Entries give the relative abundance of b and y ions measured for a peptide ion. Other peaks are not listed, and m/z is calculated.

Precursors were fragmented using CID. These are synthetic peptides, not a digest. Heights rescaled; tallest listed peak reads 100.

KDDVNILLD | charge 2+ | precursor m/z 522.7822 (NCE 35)
- 247.129=17 y2
- 360.213=10 y3
- 399.721=29 b7(2+)
- 456.263=100 b8(2+)
- 458.225=6 b4
- 473.297=3 y4
- 572.267=3 b5
- 587.340=4 y5
- 685.352=22 b6
- 686.408=7 y6
- 798.436=57 b7
- 801.435=1 y7
- 911.520=15 b8

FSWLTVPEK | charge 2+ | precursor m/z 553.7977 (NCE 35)
- 235.108=23 b2
- 373.208=78 y3
- 421.187=21 b3
- 436.747=50 y7(2+)
- 472.277=52 y4
- 480.263=2 y8(2+)
- 534.271=40 b4
- 573.324=100 y5
- 635.319=18 b5
- 686.408=59 y6
- 734.387=24 b6
- 831.440=1 b7
- 872.488=86 y7
- 959.520=13 y8
- 960.483=8 b8

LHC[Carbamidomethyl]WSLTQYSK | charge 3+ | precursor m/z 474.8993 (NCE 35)
- 147.113=2 y1
- 234.145=9 y2
- 251.150=21 b2
- 299.134=5 b4(2+)
- 313.661=33 y5(2+)
- 342.650=33 b5(2+)
- 370.203=21 y6(2+)
- 397.208=16 y3
- 399.192=65 b6(2+)
- 411.181=12 b3
- 413.719=2 y7(2+)
- 449.716=40 b7(2+)
- 506.759=7 y8(2+)
- 513.745=14 b8(2+)
- 525.267=35 y4
- 586.774=9 y9(2+)
- 595.277=9 b9(2+)
- 597.260=14 b4
- 626.314=100 y5
- 638.793=26 b10(2+)
- 684.292=16 b5
- 739.398=30 y6
- 797.376=14 b6

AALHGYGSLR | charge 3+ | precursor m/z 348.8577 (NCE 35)
- 143.081=7 b2
- 288.203=1 y2
- 307.158=2 b6(2+)
- 326.674=2 y6(2+)
- 375.235=2 y3
- 395.204=4 y7(2+)
- 432.257=5 y4
- 451.746=100 y8(2+)
- 487.264=30 y9(2+)
- 652.341=2 y6

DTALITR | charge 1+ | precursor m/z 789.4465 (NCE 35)
- 288.119=6 b3
- 401.203=6 b4
- 502.335=3 y4
- 514.287=3 b5
- 573.372=3 y5
- 615.335=2 b6
- 674.420=100 y6

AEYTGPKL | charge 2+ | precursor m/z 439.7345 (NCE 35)
- 132.102=3 y1
- 201.087=44 b2
- 339.695=7 y6(2+)
- 357.250=12 y3
- 364.150=10 b3
- 374.187=4 b7(2+)
- 404.216=2 y7(2+)
- 414.271=25 y4
- 465.198=10 b4
- 515.319=27 y5
- 522.219=6 b5
- 619.272=1 b6
- 678.382=100 y6
- 747.367=16 b7
- 807.425=3 y7

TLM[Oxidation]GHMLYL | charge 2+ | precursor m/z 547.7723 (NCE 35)
- 215.139=5 b2
- 295.165=36 y2
- 400.693=5 b7(2+)
- 408.249=4 y3
- 419.196=6 b4
- 440.706=3 y7(2+)
- 482.225=100 b8(2+)
- 497.248=5 y8(2+)
- 539.290=28 y4
- 556.255=3 b5
- 687.295=6 b6
- 733.370=6 y6
- 800.379=58 b7
- 880.406=22 y7
- 963.443=38 b8

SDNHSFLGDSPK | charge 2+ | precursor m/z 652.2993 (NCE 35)
- 244.166=19 y2
- 331.198=43 y3
- 425.719=10 y8(2+)
- 429.691=5 b8(2+)
- 446.225=10 y4
- 454.168=29 b4
- 487.204=14 b9(2+)
- 494.248=38 y9(2+)
- 503.246=38 y5
- 530.720=24 b10(2+)
- 541.200=24 b5
- 551.270=100 y10(2+)
- 579.247=33 b11(2+)
- 608.783=67 y11(2+)
- 616.330=38 y6
- 688.269=19 b6
- 763.398=38 y7
- 801.353=24 b7
- 850.430=76 y8
- 858.374=14 b8
- 973.401=38 b9
- 987.489=14 y9
- 1060.433=48 b10
- 1101.532=10 y10
- 1157.486=14 b11